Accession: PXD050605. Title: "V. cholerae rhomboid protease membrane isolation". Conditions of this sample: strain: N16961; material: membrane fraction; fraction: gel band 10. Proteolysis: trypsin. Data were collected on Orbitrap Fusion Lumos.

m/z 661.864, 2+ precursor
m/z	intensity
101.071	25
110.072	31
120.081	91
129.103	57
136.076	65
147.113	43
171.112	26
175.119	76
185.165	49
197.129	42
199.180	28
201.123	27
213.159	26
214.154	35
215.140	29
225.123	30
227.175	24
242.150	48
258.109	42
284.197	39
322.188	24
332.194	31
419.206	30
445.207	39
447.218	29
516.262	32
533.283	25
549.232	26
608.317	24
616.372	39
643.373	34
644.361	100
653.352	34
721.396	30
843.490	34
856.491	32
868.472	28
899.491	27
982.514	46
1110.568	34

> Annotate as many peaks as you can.
175.119 = y1; 322.188 = y2; 608.317 = y5; 721.396 = y6; 868.472 = y7; 982.514 = y8; 1110.568 = y9; 213.159 = b2; 185.165 = a2; 653.352 = parent-NH3++; 101.071 = immonium Q; 120.081 = immonium F

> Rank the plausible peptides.
VIQNFLTNAFR (prob. 0.99)

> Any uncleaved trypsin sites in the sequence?
No site was missed.